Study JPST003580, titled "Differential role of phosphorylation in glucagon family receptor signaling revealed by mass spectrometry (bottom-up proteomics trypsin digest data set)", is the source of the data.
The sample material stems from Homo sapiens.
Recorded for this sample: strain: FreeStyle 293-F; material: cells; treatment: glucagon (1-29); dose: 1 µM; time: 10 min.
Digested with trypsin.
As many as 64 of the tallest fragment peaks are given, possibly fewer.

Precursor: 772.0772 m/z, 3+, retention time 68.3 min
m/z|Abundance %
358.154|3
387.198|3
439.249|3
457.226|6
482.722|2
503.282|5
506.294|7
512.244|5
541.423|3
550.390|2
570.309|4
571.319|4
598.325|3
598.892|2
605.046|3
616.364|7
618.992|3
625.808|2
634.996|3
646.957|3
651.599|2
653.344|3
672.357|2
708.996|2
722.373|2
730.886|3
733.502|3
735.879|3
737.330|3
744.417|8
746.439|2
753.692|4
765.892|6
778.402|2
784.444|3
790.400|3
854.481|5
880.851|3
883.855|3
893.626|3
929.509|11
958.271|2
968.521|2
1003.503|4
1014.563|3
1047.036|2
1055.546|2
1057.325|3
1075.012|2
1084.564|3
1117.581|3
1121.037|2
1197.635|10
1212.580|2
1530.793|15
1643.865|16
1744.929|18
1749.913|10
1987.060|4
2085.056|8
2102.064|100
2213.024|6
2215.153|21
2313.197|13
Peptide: VLDELTLARADLEMQIENLK (very high)
PTMs: none
Chemical formula: C100H172N26O34S
Calculated mass: 2313.2250 Da
Precursor mass error: -6.6 ppm
Protein's organism: Homo sapiens
Precursor neutral mass: 2313.210 Da
Order not fixed by the main ion series: A8-R9, A10-D11, L12-M14, E17-L19
What each peak is:
ion	m/z
y4+	503.282
y5+ +I	616.364
y6+ +Q	744.417
y9+ +LEM	1117.581
y13+	1530.793
y13++	765.892
y14+ +L	1643.865
y15+ +T	1744.929
y16++ +L	929.509
y17+ +E	1987.060
y18+ +D	2102.064
y19+ +L	2215.153
b4+	457.226
b5+ +L	570.309
b7+ +TL	784.444
b9++ +AR	506.294
b11+ +AD	1197.635
b19++	1084.564
y18-NH3+	2085.056
b6-H2O+	653.344